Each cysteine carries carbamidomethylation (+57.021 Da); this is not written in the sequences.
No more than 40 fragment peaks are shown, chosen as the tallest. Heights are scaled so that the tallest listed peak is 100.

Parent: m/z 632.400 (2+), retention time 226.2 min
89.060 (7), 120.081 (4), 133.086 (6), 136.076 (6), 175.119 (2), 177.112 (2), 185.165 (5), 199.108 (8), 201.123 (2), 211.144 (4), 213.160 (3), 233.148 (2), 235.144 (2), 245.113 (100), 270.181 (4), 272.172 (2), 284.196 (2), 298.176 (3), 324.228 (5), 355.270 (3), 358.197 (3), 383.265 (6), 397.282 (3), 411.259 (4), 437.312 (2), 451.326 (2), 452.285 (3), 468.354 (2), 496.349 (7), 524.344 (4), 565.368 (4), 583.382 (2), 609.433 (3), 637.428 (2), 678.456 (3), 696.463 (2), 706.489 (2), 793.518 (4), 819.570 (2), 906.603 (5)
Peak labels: 245.113 is y2 +PE, 358.197 is y3 +L, 213.160 is b2 +IV, 270.181 is b3 +G, 383.265 is b4 +L, 496.349 is b5 +L, 609.433 is b6 +L, 696.463 is b7 +S, 793.518 is b8 +P, 906.603 is b9 +L, 678.456 is b7-H2O, 185.165 is a2, 355.270 is a4, 468.354 is a5, 201.123 is internal-LS, 211.144 is internal-PL, 284.196 is internal-GLL, 298.176 is internal-LSP, 324.228 is internal-PLL, 397.282 is internal-GLLL, 411.259 is internal-LLSP
Best candidate: IVGLLLSPLLPE (0.99)
Modified residues: none; Share of listed intensity explained: 73%; Cleavages seen: 9 of 11; Neutral mass: 1262.785 Da; Order not shown by the fragments: I1-V2, P11-E12

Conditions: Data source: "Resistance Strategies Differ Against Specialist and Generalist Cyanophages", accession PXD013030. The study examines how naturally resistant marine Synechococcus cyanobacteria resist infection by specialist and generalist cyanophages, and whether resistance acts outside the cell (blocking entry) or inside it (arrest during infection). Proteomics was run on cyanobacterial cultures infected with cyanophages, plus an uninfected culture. Digestion of the proteins employed trypsin. The peptide ions were fragmented by HCD; the mass spectrometer was Q Exactive.